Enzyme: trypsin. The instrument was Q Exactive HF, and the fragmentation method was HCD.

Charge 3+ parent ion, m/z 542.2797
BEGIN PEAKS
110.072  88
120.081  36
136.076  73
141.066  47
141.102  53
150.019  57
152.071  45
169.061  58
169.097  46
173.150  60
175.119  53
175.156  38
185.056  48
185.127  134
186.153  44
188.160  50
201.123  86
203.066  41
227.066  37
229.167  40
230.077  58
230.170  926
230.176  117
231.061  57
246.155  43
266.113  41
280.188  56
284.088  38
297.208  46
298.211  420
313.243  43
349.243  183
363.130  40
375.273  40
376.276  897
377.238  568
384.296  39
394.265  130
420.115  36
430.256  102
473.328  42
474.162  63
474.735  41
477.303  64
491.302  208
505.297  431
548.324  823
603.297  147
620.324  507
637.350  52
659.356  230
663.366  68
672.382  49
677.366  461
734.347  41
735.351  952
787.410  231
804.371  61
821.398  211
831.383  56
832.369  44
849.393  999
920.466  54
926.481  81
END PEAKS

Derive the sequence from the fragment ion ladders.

The precursor's neutral mass is 1623.817 Da, given m/z 542.2797 and charge 3+.

From the C-terminus, the y series, with water plus one proton (19.018) as its origin:
y1 376.276: +357.258 = K(+229.16)
y2 491.302: +115.026 = D
y3 548.324: +57.022 = G
y4 677.366: +129.042 = E
What is left from the last y ion to MH+: 947.46 = an open gap

b series, N-terminal end first, starting from the mass of a proton (1.007):
b1 377.238: +376.231 = F with the terminal +229.16
b2 505.297: +128.059 = Q
b3 620.324: +115.027 = D
b4 735.351: +115.027 = D
b5 849.393: +114.042 = N

The complement of y 677.366 lies 99.07 from b 849.393: V

Record: peptide [TMT6plex]-FQDDNVEGDK[TMT6plex], matched; mass 1623.815 Da, calculated.

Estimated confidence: 0.99
Peaks accounted for:
F immonium: 120.081
internal DD-CO: 203.066
internal DN: 230.077
whole tag: 230.170
internal DD: 231.061
y2++: 246.155
a1+: 349.243
y1+: 376.276
b1+: 377.238
a2+: 477.303
y2+: 491.302
b2+: 505.297
y3+: 548.324
b3-NH3+: 603.297
b3+: 620.324
y4-H2O+: 659.356
y4+: 677.366
b4+: 735.351
a5+: 821.398
b5-H2O+: 831.383
b5-NH3+: 832.369
b5+: 849.393